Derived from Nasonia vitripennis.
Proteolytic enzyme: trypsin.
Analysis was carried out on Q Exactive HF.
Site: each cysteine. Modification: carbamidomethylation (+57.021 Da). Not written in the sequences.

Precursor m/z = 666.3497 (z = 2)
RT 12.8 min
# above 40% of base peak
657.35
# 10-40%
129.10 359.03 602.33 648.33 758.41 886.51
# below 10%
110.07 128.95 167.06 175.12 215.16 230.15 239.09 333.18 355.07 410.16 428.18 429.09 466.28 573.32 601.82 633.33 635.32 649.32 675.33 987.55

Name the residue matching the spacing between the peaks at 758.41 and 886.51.
The spacing comes out at 128.10. That corresponds to lysine (K), residue mass 128.09.

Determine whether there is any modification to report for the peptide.
No modification to report.

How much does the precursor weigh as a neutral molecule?
1330.685 Da, found by subtracting 1.00728 from the m/z and multiplying the difference by 2.

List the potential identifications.
EGTGTKTPQVASR
Confidence in the match: firm, 99%

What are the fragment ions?
175.12 is y1, 230.15 is internal-TK, 333.18 is y3, 428.18 is b5-H2O, 573.32 is y11^2+, 601.82 is y12^2+, 602.33 is y12^2+ isotope, 657.35 is parent-H2O^2+, 675.33 is b7, 758.41 is y7, 886.51 is y8, 987.55 is y9